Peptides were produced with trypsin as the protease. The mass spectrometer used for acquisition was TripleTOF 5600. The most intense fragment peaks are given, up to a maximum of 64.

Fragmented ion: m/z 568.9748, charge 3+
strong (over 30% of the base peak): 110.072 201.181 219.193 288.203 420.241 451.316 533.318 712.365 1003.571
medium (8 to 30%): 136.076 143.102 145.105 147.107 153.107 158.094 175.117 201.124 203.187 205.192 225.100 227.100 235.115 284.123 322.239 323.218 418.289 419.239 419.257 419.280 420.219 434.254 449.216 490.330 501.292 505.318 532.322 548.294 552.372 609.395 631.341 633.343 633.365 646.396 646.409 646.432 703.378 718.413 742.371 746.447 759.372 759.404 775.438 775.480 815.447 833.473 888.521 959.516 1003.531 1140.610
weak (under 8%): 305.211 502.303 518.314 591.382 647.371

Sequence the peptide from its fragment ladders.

The precursor has m/z 568.9748 and charge 3+, which gives a neutral mass of 1703.903 Da.

From a start of water plus a proton (19.018), the y ions read from the C-terminal end:
y1 175.117: +156.099 = R
y2 288.203: +113.086 = L/I
y4 502.303: +214.100 = a mass that would fit D + V
y5 631.341: +129.038 = E
y6 759.404: +128.063 = Q
y8 959.516: +200.112 = a mass that would fit L/I + S, or T + V
From the last y ion up to MH+: 745.39 = a gap, left open

b ladder, read from the N-terminal end, beginning with a proton (1.007):
b1 419.257: +418.250 = N with the terminal +304.21
b2 518.314: +99.057 = V
b3 633.343: +115.029 = D
b4 746.447: +113.104 = L/I
b5 833.473: +87.026 = S

Across the two ladders, b 833.473 to the complement of y 759.404: 113.04 = L/I

Result: (itraq8)-NVDLSLQE[214.100]LR, incomplete where a mass is shown. L is written for L/I.

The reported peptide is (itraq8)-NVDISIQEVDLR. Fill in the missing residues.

Gap 214.100 -> VD (214.095)
Calculated mass 1703.936 Da; observed 1703.903 Da.

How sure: 0.99
Ions assigned: 158.094 is y1-NH3+, 175.117 is y1+, 288.203 is y2+, 305.211 is tag ion, 419.257 is b1+, 490.330 is a2+, 501.292 is b2-NH3+, 502.303 is y4+, 518.314 is b2+, 631.341 is y5+, 633.343 is b3+, 742.371 is y6-NH3+, 746.447 is b4+, 759.404 is y6+, 815.447 is b5-H2O+, 833.473 is b5+, 959.516 is y8+
Further peaks fit a co-eluting peptide: (itraq8)-DILEIDHPEGPFGTK(itraq8), charge 4, m/z 569.80; its peaks: 451.316 is y1+, 533.318 is b2+, 552.372 is y2+, 609.395 is y3+, 646.409 is b3+, 1003.571 is b6+, 1140.610 is b7+